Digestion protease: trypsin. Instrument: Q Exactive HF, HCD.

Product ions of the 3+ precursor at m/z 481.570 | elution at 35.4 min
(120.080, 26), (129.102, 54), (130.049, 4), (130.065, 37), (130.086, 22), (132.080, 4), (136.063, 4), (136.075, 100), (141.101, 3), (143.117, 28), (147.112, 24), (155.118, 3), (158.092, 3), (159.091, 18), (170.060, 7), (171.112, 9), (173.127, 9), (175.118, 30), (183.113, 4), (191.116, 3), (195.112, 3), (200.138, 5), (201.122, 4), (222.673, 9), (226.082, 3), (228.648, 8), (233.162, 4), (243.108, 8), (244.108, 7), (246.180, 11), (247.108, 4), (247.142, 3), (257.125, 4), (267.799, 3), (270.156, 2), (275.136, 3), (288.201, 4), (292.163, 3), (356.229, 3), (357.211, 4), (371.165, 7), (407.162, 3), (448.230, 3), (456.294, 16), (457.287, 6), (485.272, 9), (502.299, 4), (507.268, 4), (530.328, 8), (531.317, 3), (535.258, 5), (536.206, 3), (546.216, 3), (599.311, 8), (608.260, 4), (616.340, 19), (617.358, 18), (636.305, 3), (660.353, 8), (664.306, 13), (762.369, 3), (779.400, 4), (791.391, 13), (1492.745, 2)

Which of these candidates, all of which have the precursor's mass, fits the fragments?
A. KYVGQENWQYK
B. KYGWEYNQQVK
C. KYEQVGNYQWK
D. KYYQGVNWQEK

B
The number of matched b and y ions is 2 for A, 8 for B, 3 for C and 2 for D.

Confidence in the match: 99%
Peak assignments: 129.102 [y1-H2O]; 130.086 [y1-NH3]; 136.075 [immonium Y]; 147.112 [y1]; 159.091 [immonium W]; 246.180 [y2]; 275.136 [b2-NH3]; 292.163 [b2]; 356.229 [y3-H2O]; 357.211 [y3-NH3]; 371.165 [NQQ internal]; 485.272 [y4-NH3]; 502.299 [y4]; 507.268 [a4]; 535.258 [b4]; 599.311 [y5-NH3]; 616.340 [y5]; 664.306 [b5]; 762.369 [y6-NH3]; 779.400 [y6]